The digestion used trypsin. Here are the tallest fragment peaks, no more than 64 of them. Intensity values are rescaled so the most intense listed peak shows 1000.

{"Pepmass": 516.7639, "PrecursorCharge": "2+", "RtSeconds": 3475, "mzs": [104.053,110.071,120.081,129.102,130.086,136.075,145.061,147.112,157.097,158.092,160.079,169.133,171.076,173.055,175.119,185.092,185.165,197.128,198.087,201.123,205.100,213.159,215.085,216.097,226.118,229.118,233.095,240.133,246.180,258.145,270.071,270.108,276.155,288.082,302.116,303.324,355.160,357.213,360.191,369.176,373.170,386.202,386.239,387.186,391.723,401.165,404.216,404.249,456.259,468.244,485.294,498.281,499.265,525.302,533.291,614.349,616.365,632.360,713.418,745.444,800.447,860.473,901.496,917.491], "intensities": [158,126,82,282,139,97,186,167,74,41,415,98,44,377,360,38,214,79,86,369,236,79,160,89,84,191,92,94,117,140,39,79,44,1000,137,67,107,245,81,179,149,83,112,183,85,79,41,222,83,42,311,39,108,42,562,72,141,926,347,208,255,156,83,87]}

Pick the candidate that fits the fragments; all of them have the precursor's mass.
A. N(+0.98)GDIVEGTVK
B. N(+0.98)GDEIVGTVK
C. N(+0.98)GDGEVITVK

Option: A; peptide: N(+0.98)GDIVEGTVK. Ion matches (b and y): 11 for A, 8 for B and 7 for C.

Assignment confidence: 0.99
What each peak is:
y1-H2O: 129.102
y1-NH3: 130.086
a2: 145.061
y1: 147.112
b2: 173.055
internal IV-CO: 185.165
internal TV: 201.123
internal IV: 213.159
internal DI: 229.118
y2: 246.180
y5-H2O++: 258.145
b3-H2O: 270.071
b3: 288.082
a4: 373.170
y4-H2O: 386.239
internal VEGT: 387.186
b4: 401.165
y4: 404.249
y5: 533.291
y6-H2O: 614.349
y6: 632.360
y7: 745.444
y8: 860.473
y9: 917.491